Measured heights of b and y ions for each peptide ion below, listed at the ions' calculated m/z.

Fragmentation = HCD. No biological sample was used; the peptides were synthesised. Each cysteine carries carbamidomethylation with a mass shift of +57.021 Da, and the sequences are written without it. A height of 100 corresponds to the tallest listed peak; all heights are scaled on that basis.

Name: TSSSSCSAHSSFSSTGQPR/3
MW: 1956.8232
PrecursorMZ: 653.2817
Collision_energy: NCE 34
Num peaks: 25
175.119 4 y1
189.087 56 b2
272.172 24 y2
279.653 2 y5++
400.230 5 y3
457.252 30 y4
558.299 20 y5
595.781 25 y11++
631.300 4 y12++
645.331 35 y6
674.816 13 y13++
732.363 54 y7
754.831 26 y14++
768.283 3 b8
798.347 39 y15++
841.863 35 y16++
879.432 28 y8
885.379 85 y17++
928.895 25 y18++
966.464 54 y9
1053.496 100 y10
1190.555 46 y11
1261.592 14 y12
1348.624 12 y13
1508.655 2 y14

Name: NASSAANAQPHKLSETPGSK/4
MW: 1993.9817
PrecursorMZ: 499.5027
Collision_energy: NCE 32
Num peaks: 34
147.113 10 y1
186.087 54 b2
194.613 5 y4++
234.145 6 y2
273.119 5 b3
291.166 5 y3
388.219 56 y4
394.216 7 y11+++
431.188 2 b5
460.581 1 y13+++
473.764 8 y9++
489.267 16 y5
498.595 5 y14+++
502.226 4 b6
522.274 10 y15+++
542.293 19 y10++
545.953 6 y16+++
568.948 1 b17+++
574.964 4 y17+++
590.820 100 y11++
616.269 5 b7
618.309 7 y6
645.831 10 b13++
654.849 5 y12++
687.306 4 b8
690.367 28 y13++
705.341 21 y7
747.389 48 y14++
782.908 61 y15++
818.425 56 y8
861.942 9 y17++
946.520 20 y9
1083.579 4 y10
1180.632 19 y11

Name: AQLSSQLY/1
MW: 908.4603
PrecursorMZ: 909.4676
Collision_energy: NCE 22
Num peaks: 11
200.103 8 b2
295.165 3 y2
313.187 12 b3
400.219 13 b4
423.224 12 y3
487.251 8 b5
510.256 11 y4
597.288 31 y5
615.310 48 b6
710.372 40 y6
728.394 100 b7

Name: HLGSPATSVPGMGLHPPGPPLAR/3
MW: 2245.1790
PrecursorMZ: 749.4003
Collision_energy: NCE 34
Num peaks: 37
175.119 11 y1
251.150 41 b2
277.176 1 y5++
308.172 4 b3
354.214 10 y7++
395.204 12 b4
402.740 30 y8++
471.269 4 y9++
553.346 3 y5
556.322 1 y11++
563.294 2 b6
568.282 1 b12++
596.793 1 b13++
610.367 6 y6
621.842 2 y12++
698.880 22 y14++
707.420 27 y7
721.864 3 b15++
751.373 4 b8
804.473 100 y8
842.454 2 y17++
850.442 16 b9
926.499 7 y19++
941.532 10 y9
947.495 8 b10
998.525 5 y21++
1004.516 3 b11
1054.616 9 y10
1055.067 3 y22++
1111.637 5 y11
1135.556 3 b12
1192.578 12 b13
1299.699 3 y13
1305.662 16 b14
1396.752 52 y14
1442.721 4 b15
1582.852 2 y16

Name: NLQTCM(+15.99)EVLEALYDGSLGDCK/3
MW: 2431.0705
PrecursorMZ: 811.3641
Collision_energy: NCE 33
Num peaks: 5
147.113 100 y1
228.134 45 b2
457.241 21 b4
479.192 29 y4
736.329 23 y7

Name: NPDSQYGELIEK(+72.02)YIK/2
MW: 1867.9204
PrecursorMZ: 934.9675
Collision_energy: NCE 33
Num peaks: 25
147.113 22 y1
212.103 45 b2
260.197 16 y2
327.130 16 b3
414.162 26 b4
423.260 33 y3
542.221 15 b5
623.376 44 y4
705.284 9 b6
752.419 49 y5
762.305 2 b7
805.373 1 b13++
865.503 34 y6
877.946 6 y14++
891.348 4 b8
978.587 36 y7
1004.432 7 b9
1107.630 18 y8
1117.516 5 b10
1164.651 100 y9
1246.559 3 b11
1327.714 73 y10
1455.773 12 y11
1542.805 27 y12
1657.832 10 y13

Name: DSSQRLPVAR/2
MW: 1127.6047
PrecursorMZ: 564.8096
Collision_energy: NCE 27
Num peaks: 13
175.119 13 y1
203.066 2 b2
246.156 1 y2
392.701 1 b7++
420.264 2 y7++
442.277 7 y4
477.754 1 b9++
507.296 100 y9++
555.361 6 y5
574.258 4 b5
687.342 3 b6
883.463 4 b8
954.500 11 b9

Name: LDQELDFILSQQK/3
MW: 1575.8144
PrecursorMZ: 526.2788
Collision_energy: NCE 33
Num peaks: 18
147.113 4 y1
229.118 8 b2
275.171 13 y2
302.177 3 y5++
357.177 8 b3
403.230 6 y3
486.219 21 b4
490.262 68 y4
599.304 6 b5
603.346 100 y5
714.330 18 b6
716.430 14 y6
732.372 1 y12++
861.399 15 b7
863.499 4 y7
974.483 1 b8
978.525 2 y8
1091.609 1 y9

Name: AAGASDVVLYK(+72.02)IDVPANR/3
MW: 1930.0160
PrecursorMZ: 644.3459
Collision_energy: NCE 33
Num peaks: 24
136.074 26 Y immonium
143.081 13 b2
175.119 26 y1
200.103 12 b3
229.130 12 y4++
271.140 17 b4
358.172 3 b5
360.199 8 y3
457.252 94 y4
473.199 6 b6
556.320 82 y5
572.267 18 b7
671.336 100 b8
671.347 100 y6
784.420 94 b9
784.431 94 y7
787.433 28 y13++
947.483 12 b10
984.547 25 y8
1147.599 25 b11
1147.611 25 y9
1260.683 11 b12
1260.695 11 y10
1359.763 3 y11

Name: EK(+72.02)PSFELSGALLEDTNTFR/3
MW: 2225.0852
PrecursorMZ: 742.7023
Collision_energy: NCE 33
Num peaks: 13
175.119 47 y1
330.166 27 b2
427.219 10 b3
452.227 16 b7++
537.278 11 y4
638.326 44 y5
753.353 72 y6
790.362 53 b6
882.395 90 y7
903.446 11 b7
995.479 100 y8
1108.563 33 y9
1118.536 21 b10

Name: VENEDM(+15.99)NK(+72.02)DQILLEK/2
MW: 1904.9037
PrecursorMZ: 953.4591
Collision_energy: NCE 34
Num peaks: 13
147.113 62 y1
229.118 44 b2
276.155 56 y2
343.161 27 b3
389.239 100 y3
502.324 97 y4
615.408 23 y5
743.466 21 y6
858.493 43 y7
1058.609 26 y8
1172.652 28 y9
1319.688 12 y10
1434.714 23 y11

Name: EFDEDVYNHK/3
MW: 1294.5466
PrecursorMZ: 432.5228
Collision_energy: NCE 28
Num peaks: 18
147.113 10 y1
199.611 1 y3++
277.118 2 b2
281.143 15 y4++
284.172 22 y2
330.677 21 y5++
388.190 29 y6++
392.145 2 b3
398.215 30 y3
452.712 22 y7++
510.225 100 y8++
561.278 88 y4
583.759 6 y9++
636.215 2 b5
660.346 26 y5
775.373 43 y6
904.416 3 y7
1019.443 2 y8

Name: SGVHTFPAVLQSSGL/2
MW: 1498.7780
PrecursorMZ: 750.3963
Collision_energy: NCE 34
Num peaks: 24
132.102 17 y1
145.061 8 b2
189.123 45 y2
276.155 15 y3
363.187 14 y4
363.682 4 b7++
381.188 23 b4
399.201 10 b8++
448.735 15 b9++
482.236 39 b5
491.246 7 y5
505.277 4 b10++
569.306 3 b11++
604.330 6 y6
612.822 2 b12++
629.304 63 b6
726.357 5 b7
797.394 59 b8
871.488 1 y9
896.462 100 b9
1009.547 36 b10
1119.604 2 y11
1137.605 9 b11
1224.637 2 b12

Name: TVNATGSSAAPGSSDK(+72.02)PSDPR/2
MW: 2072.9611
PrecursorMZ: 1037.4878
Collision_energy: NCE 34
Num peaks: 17
175.119 9 y1
201.123 4 b2
272.172 100 y2
315.166 6 b3
386.203 5 b4
487.251 2 b5
571.283 6 y5
607.786 1 y11++
771.400 7 y6
860.411 2 b10
1117.512 2 y10
1214.565 28 y11
1285.602 6 y12
1356.639 4 y13
1443.671 2 y14
1587.724 3 y16
1688.772 2 y17